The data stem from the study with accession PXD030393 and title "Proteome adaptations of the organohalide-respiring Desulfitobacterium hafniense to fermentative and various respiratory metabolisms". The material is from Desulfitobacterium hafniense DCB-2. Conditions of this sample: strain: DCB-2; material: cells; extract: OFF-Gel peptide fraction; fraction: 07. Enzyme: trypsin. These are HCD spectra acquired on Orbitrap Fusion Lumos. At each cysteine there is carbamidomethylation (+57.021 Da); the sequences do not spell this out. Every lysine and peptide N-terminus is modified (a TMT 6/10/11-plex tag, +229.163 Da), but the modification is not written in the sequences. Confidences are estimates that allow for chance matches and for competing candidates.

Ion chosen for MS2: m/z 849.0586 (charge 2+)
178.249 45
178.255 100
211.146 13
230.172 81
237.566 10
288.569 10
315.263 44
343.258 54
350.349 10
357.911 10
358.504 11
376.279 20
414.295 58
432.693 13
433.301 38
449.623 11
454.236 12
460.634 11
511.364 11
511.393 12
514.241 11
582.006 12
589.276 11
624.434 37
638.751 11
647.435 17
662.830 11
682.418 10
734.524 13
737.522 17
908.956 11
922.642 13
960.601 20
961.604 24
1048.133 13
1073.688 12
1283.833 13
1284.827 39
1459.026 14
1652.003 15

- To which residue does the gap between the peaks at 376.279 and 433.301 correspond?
  The residue mass of glycine (G) is 57.021, which matches the gap of 57.022.

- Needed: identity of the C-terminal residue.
  K, lysine.

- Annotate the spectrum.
  376.279  y1
433.301  y2
647.435  y4
960.601  y7
1073.688  y8
1283.833  y10
343.258  b1
414.295  b2
624.434  b4
737.522  b5
315.263  a1
230.172  tag ion
961.604  y7+i

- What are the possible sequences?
    LAPLILAETLGK (confident, 99%)

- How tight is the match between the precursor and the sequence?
  Theoretical m/z = 849.0525, thus error = +7.2 ppm.

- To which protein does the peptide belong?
  Molybdopterin oxidoreductase (Dhaf_2648, B8FW62), residues 514 to 525.